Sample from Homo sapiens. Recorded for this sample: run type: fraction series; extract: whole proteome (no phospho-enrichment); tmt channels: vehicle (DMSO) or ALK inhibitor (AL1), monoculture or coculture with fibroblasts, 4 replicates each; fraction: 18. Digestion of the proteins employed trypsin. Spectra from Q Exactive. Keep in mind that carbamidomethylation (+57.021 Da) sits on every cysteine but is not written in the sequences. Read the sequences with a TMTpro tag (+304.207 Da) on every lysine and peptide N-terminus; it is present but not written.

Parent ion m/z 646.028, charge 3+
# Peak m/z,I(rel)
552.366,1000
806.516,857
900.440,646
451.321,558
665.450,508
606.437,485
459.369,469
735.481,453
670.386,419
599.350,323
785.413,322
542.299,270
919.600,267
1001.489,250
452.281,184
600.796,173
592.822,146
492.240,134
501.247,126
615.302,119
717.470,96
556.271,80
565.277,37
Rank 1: FFADDTQAALTK (confident, 99%)
Modified residues: only the fixed ones; Chemical formula: C76[13C]14H140N16[15N]4O26; Calculated mass: 1935.0599 Da; Matched intensity: 53%; Backbone bonds with an ion: 9 of 11; Observed mass: 1935.062 Da; Order not shown by the fragments: Q7-A9
Annotation:
552.366: y2
900.440: b5
451.321: y1
665.450: y3
670.386: b3
599.350: b2
785.413: b4
1001.489: b6
452.281: b1